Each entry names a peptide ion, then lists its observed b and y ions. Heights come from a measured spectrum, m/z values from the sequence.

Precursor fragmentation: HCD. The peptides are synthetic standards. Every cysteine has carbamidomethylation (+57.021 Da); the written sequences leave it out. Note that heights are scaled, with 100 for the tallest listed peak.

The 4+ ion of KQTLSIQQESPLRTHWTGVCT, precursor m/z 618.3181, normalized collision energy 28
120.066[100] <y1>;
257.161[12] <b2>;
280.096[65] <y2>;
336.208[12] <b6^2>;
358.208[8] <b3>;
400.237[15] <b7^2>;
464.267[15] <b8^2>;
471.293[12] <b4>;
558.325[96] <b5>;
645.346[12] <b16^3>;
664.332[12] <y11^2>;
671.409[62] <b6>;
679.029[12] <b17^3>;
698.036[69] <b18^3>;
707.848[31] <y12^2>;
731.059[62] <b19^3>;
772.370[35] <y13^2>;
784.402[31] <b20^3>;
799.467[27] <b7>;
836.399[73] <y14^2>;
874.476[15] <b15^2>;
900.428[19] <y15^2>;
967.516[12] <b16^2>

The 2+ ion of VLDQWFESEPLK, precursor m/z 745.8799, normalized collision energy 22
147.113[25] <y1>;
213.160[62] <b2>;
328.187[94] <b3>;
357.250[100] <y3>;
456.245[31] <b4>;
486.292[12] <y4>;
573.324[25] <y5>;
639.804[19] <y10^2>;
642.325[38] <b5>;
696.346[19] <y11^2>;
702.367[38] <y6>;
789.393[12] <b6>;
849.435[100] <y7>;
918.436[12] <b7>;
1035.515[62] <y8>;
1134.510[25] <b9>;
1278.600[75] <y10>;
1344.647[6] <b11>

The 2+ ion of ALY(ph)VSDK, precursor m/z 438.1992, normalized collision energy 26
147.113[6] <y1>;
185.128[18] <b2>;
262.140[5] <y2>;
349.172[14] <y3>;
402.681[34] <y6^2>;
428.158[15] <b3>;
448.240[18] <y4>;
527.227[3] <b4>;
691.270[100] <y5>;
804.354[14] <y6>

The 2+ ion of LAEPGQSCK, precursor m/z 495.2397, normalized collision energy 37
147.113[6] <y1>;
185.128[71] <b2>;
307.143[19] <y2>;
314.171[5] <b3>;
338.658[21] <y6^2>;
394.175[38] <y3>;
522.234[6] <y4>;
579.255[33] <y5>;
676.308[100] <y6>;
805.351[7] <y7>;
876.388[9] <y8>

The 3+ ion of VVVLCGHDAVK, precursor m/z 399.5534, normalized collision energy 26
147.113[17] <y1>;
199.144[61] <b2>;
246.181[3] <y2>;
285.156[1] <y5^2>;
298.213[3] <b3>;
317.218[7] <y3>;
393.682[51] <y7^2>;
432.245[6] <y4>;
450.224[82] <y8^2>;
499.758[100] <y9^2>;
549.292[26] <y10^2>;
569.304[7] <y5>;
626.326[40] <y6>;
786.356[91] <y7>;
899.440[32] <y8>;
951.472[3] <b9>;
998.509[1] <y9>

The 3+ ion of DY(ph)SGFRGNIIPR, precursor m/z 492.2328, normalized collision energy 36
175.119[12] <y1>;
272.172[35] <y2>;
359.064[13] <b2>;
385.256[12] <y3>;
413.256[7] <y7^2>;
486.791[8] <y8^2>;
498.340[6] <y4>;
515.301[42] <y9^2>;
558.817[100] <y10^2>;
612.383[2] <y5>;
669.404[16] <y6>;
680.332[9] <y11^2>;
977.351[3] <b8>

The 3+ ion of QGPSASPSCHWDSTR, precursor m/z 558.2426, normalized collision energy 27
175.119[4] <y1>;
186.087[6] <b2>;
363.199[8] <y3>;
401.186[4] <y6^2>;
478.226[8] <y4>;
481.201[6] <y7^2>;
524.717[8] <y8^2>;
573.243[74] <y9^2>;
616.759[100] <y10^2>;
652.278[34] <y11^2>;
664.305[18] <y5>;
695.794[24] <y12^2>;
744.320[38] <y13^2>;
772.831[12] <y14^2>;
801.364[8] <y6>;
961.394[2] <y7>;
1048.427[4] <y8>;
1145.479[8] <y9>

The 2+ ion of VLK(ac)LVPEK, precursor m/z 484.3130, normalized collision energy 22
147.113[6] <y1>;
213.160[40] <b2>;
276.155[2] <y2>;
373.208[62] <y3>;
378.237[39] <y6^2>;
383.265[51] <b3>;
434.779[48] <y7^2>;
472.277[23] <y4>;
496.349[21] <b4>;
585.361[54] <y5>;
595.418[27] <b5>;
755.466[100] <y6>;
821.513[2] <b7>;
868.550[13] <y7>